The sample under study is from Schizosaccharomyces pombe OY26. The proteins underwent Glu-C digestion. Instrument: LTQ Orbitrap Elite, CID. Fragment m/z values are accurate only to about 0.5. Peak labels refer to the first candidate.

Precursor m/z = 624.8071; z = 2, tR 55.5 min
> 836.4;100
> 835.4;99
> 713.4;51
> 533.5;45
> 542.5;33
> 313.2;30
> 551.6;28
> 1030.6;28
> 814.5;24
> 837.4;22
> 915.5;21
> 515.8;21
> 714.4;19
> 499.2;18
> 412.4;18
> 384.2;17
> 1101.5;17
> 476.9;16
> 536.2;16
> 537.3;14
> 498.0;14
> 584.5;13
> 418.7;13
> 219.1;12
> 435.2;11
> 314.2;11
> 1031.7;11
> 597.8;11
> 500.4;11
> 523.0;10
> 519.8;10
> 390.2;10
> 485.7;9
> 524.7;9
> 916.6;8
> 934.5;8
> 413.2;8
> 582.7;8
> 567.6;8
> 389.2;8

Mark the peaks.
y2 +AE = 219.1; y4 +TD = 435.2; y5 +T = 536.2; b4 = 499.2; b6 +LT = 713.4; b7 +T = 814.5; b8 +T = 915.5; b9 +D = 1030.6; b9++ = 515.8; b10 +A = 1101.5; b10-H2O++ = 542.5; b6 M+1 = 714.4; b8 M+1 = 916.6; b9 M+1 = 1031.7

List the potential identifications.
LDNRLTTTDAE
Probability correct: 0.99
Lower-ranked matches: n/a

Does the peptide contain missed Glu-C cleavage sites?
Zero missed sites.